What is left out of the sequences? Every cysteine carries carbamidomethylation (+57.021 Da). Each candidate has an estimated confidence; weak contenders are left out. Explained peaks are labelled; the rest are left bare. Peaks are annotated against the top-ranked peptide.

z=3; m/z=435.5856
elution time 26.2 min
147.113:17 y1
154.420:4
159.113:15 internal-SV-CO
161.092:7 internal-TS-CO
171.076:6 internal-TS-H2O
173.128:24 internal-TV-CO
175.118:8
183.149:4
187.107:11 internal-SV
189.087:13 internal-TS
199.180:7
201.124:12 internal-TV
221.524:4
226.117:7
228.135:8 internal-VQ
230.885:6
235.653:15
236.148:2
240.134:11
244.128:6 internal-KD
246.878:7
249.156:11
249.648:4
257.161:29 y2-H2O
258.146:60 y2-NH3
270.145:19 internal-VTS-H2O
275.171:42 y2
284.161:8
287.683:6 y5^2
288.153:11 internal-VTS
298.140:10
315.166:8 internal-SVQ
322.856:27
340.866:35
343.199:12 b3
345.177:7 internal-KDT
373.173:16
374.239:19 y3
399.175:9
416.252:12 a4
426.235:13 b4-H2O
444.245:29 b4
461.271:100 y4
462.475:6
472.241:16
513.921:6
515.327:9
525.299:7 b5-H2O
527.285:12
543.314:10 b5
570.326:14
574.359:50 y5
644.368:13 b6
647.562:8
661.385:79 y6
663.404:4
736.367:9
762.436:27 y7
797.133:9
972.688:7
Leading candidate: VKDTVTSLSVQK [0.99]
Modifications: none | Formula: C56H101N15O20 | Backbone bonds with an ion: 9 of 11 | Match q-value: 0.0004 | Observed mass: 1303.735 Da | Order taken from the database: V1-D3

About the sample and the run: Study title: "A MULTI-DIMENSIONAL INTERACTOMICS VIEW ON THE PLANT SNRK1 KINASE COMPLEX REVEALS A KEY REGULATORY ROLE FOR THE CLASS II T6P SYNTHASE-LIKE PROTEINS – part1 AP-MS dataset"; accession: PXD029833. Species of origin: Arabidopsis thaliana. Proteolysis was carried out with trypsin.